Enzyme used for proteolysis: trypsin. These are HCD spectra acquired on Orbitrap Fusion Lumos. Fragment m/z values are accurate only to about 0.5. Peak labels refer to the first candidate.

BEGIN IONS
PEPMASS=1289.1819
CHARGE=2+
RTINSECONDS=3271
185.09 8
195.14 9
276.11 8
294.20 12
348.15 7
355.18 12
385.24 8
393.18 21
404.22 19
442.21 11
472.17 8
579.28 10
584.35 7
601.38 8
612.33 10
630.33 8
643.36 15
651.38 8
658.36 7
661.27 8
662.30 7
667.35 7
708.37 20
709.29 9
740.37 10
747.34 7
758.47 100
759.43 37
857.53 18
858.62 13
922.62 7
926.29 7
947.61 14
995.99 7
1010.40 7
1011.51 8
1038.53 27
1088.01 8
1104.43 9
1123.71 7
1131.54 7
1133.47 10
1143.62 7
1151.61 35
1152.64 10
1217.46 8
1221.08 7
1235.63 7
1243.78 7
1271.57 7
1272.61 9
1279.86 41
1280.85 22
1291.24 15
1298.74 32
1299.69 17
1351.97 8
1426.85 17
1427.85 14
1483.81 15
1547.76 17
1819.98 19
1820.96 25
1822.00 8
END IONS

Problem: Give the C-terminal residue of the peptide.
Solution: Lysine, written K.

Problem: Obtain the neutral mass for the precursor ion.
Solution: With 1.00728 as the proton mass, (m/z − 1.00728) × 2 = 2576.349 Da.

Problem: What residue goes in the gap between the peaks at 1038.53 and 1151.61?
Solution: Delta = 113.08; match: leucine or isoleucine (L/I) (residue mass 113.08).

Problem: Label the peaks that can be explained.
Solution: y8 = 758.47; b11 = 1279.86; y8 13C = 759.43; b10 = 1151.61; y13 = 1298.74; b9 = 1038.53; b16 13C = 1820.96; b11 13C = 1280.85; b4 = 393.18; b6 = 708.37; y4 = 404.22; b16 = 1819.98; y9 = 857.53; y13 13C = 1299.69; y14 = 1426.85; y7-H2O = 643.36; y14 13C = 1427.85; b3 = 294.20; y8-H2O = 740.37; b5 = 579.28; b10 13C = 1152.64; b2 = 195.14; b6 13C = 709.29; b3-H2O = 276.11; y7 = 661.27; y12^2+ = 601.38; a10 = 1123.71; b7-H2O = 747.34; a9 = 1010.40

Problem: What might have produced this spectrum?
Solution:
* HGVVWEGC(+57.02)LLKPNMVVPGAESGLK, 99%

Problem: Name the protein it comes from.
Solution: Fructose-bisphosphate aldolase, glycosomal (ALD, P07752), residues 230 to 253.